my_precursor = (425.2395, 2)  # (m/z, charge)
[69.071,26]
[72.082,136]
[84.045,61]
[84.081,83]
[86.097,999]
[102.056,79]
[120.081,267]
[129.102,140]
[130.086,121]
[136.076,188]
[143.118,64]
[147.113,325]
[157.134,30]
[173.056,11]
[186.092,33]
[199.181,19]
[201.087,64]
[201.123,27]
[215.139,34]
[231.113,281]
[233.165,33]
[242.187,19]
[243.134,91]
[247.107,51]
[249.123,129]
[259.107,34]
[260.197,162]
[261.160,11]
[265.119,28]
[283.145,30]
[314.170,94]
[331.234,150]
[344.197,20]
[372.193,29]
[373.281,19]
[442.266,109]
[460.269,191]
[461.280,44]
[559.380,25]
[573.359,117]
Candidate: EFIEALK (confident)
Theoretical neutral mass: 848.4644 Da | Intensity explained: 72% | Bond coverage: 4 of 6 | Neutral mass: 848.464 Da | Residues the ladder does not order: E1-F2, I3-E4
Fragment ions: 84.05 [immonium E-H2O], 84.08 [immonium K-NH3], 86.10 [immonium L/I], 102.06 [a1], 120.08 [immonium F], 129.10 [y1-H2O], 130.09 [y1-NH3], 147.11 [y1], 201.09 [internal EA], 215.14 [internal IE-CO], 233.17 [internal FI-CO], 242.19 [y2-H2O], 243.13 [internal IE], 249.12 [a2], 259.11 [b2-H2O], 260.20 [y2], 261.16 [internal FI], 314.17 [internal IEA], 331.23 [y3], 372.19 [b3-H2O], 442.27 [y4-H2O], 573.36 [y5]

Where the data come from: Organism(s): Glycine max. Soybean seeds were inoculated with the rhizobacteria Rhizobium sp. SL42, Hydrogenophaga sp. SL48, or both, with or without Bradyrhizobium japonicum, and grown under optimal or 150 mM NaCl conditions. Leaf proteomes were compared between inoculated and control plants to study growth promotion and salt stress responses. Conditions of this sample: material: leaf; setting: growth chamber, vermiculite; time: 28 days after planting. Proteins were digested with trypsin. Acquired on Q Exactive HF.